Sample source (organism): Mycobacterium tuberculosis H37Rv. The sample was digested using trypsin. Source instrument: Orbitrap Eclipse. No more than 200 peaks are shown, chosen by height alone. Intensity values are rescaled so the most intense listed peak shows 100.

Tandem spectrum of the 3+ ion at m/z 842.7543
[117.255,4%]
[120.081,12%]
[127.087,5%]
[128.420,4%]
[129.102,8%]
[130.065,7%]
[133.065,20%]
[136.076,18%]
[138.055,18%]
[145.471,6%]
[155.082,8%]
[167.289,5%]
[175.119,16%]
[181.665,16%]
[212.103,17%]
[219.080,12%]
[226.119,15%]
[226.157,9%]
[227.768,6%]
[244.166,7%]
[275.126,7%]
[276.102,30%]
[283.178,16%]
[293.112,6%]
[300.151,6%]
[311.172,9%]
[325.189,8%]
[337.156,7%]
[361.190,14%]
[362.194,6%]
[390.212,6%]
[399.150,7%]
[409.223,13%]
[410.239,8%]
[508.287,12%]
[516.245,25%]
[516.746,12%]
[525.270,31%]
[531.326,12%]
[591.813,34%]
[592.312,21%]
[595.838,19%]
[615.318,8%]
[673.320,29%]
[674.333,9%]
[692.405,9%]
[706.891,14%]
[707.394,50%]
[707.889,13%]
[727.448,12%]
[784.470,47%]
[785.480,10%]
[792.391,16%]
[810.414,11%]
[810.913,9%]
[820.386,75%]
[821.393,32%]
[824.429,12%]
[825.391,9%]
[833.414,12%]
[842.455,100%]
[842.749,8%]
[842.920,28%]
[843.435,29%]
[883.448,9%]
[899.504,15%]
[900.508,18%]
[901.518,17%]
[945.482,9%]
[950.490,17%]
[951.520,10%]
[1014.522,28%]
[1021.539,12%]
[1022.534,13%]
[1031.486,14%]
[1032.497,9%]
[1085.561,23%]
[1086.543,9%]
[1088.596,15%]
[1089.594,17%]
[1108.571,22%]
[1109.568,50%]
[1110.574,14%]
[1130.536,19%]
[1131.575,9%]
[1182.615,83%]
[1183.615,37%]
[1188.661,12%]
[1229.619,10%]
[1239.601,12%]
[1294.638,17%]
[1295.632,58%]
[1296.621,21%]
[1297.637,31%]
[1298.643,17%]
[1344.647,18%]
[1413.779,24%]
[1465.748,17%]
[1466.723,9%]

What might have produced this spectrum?
  HHAGQAAFPGGVVDPADDGPVATALR, 99%

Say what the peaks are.
175.119 y1 +R; 531.326 y5; 727.448 y7 +PV; 784.470 y8 +G; 899.504 y9 +D; 1014.522 y10 +D; 1085.561 y11 +A; 1182.615 y12 +P; 591.813 y12++; 1297.637 y13 +D; 275.126 b2 +HH; 673.320 b7; 820.386 b8 +F; 1031.486 b11 +PGG; 516.245 b11++; 1229.619 b13 +VV; 615.318 b13++; 1344.647 b14 +D; 792.391 a8; 212.103 internal-PGG; 311.172 internal-PGGV; 325.189 internal-GPVA; 399.150 internal-DPAD; 410.239 internal-PGGVV; 525.270 internal-PGGVVD; 120.081 imm(F); 516.746 b11++ M+1; 592.312 y12++ M+1; 785.480 y8 M+1; 821.393 b8 M+1; 1032.497 b11 M+1; 1183.615 y12 M+1; 1298.643 y13 M+1
Probable second peptide in the scan: AM(+15.99)GLGESAEEAIVAYR (2+, m/z 841.91): 219.080 b2; 276.102 b3; 409.223 y3; 508.287 y4; 1021.539 y9; 1108.571 y10; 1294.638 y12